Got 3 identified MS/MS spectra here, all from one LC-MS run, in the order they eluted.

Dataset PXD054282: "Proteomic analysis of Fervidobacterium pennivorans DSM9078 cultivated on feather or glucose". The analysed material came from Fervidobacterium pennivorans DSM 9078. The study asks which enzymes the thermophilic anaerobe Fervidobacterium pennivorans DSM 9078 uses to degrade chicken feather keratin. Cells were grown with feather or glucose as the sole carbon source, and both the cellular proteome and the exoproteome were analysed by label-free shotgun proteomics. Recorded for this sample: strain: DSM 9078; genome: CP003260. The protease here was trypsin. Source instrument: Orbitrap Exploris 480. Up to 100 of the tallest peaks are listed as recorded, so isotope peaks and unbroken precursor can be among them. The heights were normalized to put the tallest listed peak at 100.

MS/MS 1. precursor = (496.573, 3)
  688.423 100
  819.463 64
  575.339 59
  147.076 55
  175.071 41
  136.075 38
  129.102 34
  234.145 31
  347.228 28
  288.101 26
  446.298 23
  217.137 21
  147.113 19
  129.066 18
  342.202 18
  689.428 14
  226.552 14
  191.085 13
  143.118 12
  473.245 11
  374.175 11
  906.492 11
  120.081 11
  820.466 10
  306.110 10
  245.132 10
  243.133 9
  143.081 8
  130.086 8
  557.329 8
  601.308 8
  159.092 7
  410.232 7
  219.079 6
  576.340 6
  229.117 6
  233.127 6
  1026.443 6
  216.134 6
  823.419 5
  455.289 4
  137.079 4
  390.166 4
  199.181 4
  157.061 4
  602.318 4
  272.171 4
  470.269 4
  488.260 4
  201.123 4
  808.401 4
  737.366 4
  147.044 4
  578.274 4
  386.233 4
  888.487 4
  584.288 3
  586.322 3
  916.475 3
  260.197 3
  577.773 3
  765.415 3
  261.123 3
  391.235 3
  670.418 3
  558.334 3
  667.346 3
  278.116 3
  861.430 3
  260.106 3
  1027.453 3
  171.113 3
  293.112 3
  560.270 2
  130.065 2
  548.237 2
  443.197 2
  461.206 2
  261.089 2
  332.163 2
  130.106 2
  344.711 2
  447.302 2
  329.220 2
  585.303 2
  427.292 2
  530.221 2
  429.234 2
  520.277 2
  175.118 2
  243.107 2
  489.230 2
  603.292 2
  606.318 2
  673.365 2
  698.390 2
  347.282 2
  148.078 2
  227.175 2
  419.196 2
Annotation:
  147.113 y1 +K
  260.197 y2 +L
  391.235 y3 +M
  520.277 y4 +E
  667.346 y5 +F
  1026.443 y8 +DED
  577.773 y9++ +K
  129.102 y1-H2O
  130.086 y1-NH3
  560.270 b5-NH3
  120.081 F immonium
  136.075 Y immonium
  130.106 y1-H2O isotope
  137.079 Y immonium isotope
  578.274 y9++ isotope
  1027.453 y8 isotope
What it could be:
  YGIKDEDFEMLK: 0.90
Likely also present: SSMLEVLSK, charge 2, m/z 497.27; its peaks: b2 175.071, y2 234.145, b3 306.110, y3 347.228, b4 419.196, y4 446.298, b5 548.237, y5 575.339, y6 688.423, y7 819.463, y8 906.492

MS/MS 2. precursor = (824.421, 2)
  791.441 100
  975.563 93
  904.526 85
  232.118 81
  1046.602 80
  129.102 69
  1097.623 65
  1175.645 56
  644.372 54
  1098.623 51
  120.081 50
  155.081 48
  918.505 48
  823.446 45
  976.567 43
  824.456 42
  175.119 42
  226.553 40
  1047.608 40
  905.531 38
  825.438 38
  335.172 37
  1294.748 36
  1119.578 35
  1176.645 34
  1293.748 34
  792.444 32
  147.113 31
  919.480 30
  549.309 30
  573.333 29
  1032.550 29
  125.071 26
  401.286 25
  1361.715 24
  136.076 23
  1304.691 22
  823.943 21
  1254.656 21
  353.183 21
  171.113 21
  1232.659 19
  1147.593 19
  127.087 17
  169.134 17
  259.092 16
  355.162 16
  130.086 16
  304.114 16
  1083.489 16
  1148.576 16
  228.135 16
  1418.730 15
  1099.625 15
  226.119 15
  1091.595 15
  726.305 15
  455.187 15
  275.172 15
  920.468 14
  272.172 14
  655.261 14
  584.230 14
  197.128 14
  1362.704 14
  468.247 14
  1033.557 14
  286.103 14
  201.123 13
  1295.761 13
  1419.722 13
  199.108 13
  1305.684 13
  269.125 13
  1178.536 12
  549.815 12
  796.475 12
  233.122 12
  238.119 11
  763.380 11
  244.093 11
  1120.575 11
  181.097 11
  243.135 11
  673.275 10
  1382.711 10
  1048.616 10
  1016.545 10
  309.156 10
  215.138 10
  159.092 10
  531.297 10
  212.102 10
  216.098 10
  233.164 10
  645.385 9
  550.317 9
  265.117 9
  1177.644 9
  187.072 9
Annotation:
  175.119 y1 +R
  401.286 y3 +LL
  573.333 y5 +GD
  644.372 y6 +A
  791.441 y7 +F
  904.526 y8 +L
  975.563 y9 +A
  1046.602 y10 +A
  1175.645 y11 +E
  1304.691 y12 +E
  1361.715 y13 +G
  1418.730 y14 +G
  673.275 b8
  212.102 b3-H2O
  269.125 b4-H2O
  455.187 b6-H2O
  584.230 b7-H2O
  726.305 b9-H2O
  216.098 int(GTG)
  244.093 int(GGE)
  120.081 F immonium
  792.444 y7 isotope
  905.531 y8 isotope
  976.567 y9 isotope
  1047.608 y10 isotope
  1048.616 y10 2nd isotope
  1176.645 y11 isotope
  1177.644 y11 2nd isotope
  1305.684 y12 isotope
  1419.722 y14 isotope
What it could be:
  AGTGGEEAALFAGDLLR: 0.99

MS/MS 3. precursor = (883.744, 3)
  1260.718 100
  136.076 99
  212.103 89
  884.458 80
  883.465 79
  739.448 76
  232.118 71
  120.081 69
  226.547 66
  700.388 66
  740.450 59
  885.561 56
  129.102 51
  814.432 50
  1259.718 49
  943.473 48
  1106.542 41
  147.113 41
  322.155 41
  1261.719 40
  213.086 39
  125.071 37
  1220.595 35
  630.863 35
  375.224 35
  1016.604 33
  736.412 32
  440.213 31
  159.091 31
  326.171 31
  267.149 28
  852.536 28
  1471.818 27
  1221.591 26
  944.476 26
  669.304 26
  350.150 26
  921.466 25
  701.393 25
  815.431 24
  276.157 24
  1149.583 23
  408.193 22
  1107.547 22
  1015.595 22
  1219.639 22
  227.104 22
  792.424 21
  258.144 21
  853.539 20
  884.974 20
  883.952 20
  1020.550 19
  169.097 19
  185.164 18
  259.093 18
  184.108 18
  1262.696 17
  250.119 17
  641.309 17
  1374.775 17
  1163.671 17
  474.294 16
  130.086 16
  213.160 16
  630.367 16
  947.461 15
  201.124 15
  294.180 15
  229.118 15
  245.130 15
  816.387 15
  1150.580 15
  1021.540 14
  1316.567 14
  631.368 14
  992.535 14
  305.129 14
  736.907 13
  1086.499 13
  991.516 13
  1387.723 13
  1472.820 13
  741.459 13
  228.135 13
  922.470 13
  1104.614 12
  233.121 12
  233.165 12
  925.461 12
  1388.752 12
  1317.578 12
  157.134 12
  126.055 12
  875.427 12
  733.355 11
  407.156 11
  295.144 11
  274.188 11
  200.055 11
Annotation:
  147.113 y1 +K
  276.157 y2 +E
  375.224 y3 +V
  474.294 y4 +V
  700.388 y6 +PE
  814.432 y7 +N
  943.473 y8 +E
  1106.542 y9 +Y
  1220.595 y10 +N
  350.150 b2 +WY
  669.304 b5 +YGV
  816.387 b6 +F
  1316.567 b12
  129.102 y1-H2O
  130.086 y1-NH3
  258.144 y2-H2O
  925.461 y8-H2O
  322.155 a2
  641.309 a5
  326.171 int(PDL)
  407.156 int(NYE)
  440.213 int(PDLN)
  120.081 F immonium
  136.076 Y immonium
  159.091 W immonium
  701.393 y6 isotope
  815.431 y7 isotope
  944.476 y8 isotope
  1107.547 y9 isotope
  1221.591 y10 isotope
  1317.578 b12 isotope
What it could be:
  WYYGVFGGSSPDLNYENPEVVEK: 0.99
Likely also present: LVQMYKEVIDPAIEVEGDNVIFK, charge 3, m/z 883.80; its peaks: b2 213.160, y2 294.180, y7 792.424, y8 921.466, b9 1104.614, y10 1149.583, b10 1219.639